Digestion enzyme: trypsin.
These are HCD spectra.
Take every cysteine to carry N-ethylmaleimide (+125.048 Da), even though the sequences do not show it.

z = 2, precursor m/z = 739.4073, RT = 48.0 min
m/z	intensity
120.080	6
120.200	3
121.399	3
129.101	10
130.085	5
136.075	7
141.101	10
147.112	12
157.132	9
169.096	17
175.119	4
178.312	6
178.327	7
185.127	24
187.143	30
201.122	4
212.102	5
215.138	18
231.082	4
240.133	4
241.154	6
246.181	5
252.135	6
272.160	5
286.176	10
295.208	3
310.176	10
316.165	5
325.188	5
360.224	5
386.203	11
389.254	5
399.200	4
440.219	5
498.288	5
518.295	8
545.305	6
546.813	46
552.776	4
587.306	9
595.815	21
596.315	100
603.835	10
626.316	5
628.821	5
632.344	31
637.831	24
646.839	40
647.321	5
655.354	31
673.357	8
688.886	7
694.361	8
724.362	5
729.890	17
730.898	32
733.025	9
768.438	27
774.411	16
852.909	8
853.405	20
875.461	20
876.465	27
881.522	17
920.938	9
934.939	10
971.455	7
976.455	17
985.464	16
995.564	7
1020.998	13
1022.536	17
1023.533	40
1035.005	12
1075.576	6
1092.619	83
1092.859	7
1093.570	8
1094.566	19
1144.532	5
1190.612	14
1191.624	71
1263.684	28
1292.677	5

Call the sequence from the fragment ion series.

The precursor m/z of 739.4073 at charge 2+ translates to a neutral mass of 1476.800 Da.

y series, reading in from the C-terminus, initial value water plus a proton (19.018):
y1 175.119: +156.101 = R
y3 389.254: +214.135 = perhaps L/I + T (order unknown)
y4 518.295: +129.041 = E
y5 655.354: +137.059 = H
y6 768.438: +113.084 = L/I
y7 881.522: +113.084 = L/I
y8 995.564: +114.042 = N
y9 1092.619: +97.055 = P
y11 1263.684: +171.065 = perhaps G + N (order unknown)
Remaining mass between the last y ion and MH+: 214.12 = perhaps L/I + T (order unknown)

Starting from a proton (1.007), the b series reads from the N-terminus:
b2 215.138: +214.131 = perhaps L/I + T (order unknown)
b3 272.160: +57.022 = G
b4 386.203: +114.043 = N
b 1190.612: +804.409 = an open gap
Last b ion to whole peptide (MH+, less water): 269.18 = perhaps L/I + R (order unknown)

The complement of y 389.254 lies 101.05 from b 1190.612: T
The complement of y 175.119 lies 113.08 from b 1190.612: L/I

From these steps alone: [gap 214.131]GNPNLLHETLR. L stands for leucine or isoleucine, which have the same mass.

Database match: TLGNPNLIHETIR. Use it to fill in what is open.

Gap 214.131 -> TL (214.132)
Calculated mass 1476.805 Da; observed 1476.800 Da.

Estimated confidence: high, 99%
Explained peaks:
175.12,y1
187.14,a2
215.14,b2
272.16,b3
325.19,internal-PNL
386.20,b4
389.25,y3
498.29,y8++
518.30,y4
546.81,y9++
587.31,b11-NH3++
595.82,b11++
603.84,y10++
632.34,y11++
655.35,y5
688.89,y12++
730.90,prec-NH3++
768.44,y6
881.52,y7
995.56,y8
1092.62,y9
1190.61,b11
1263.68,y11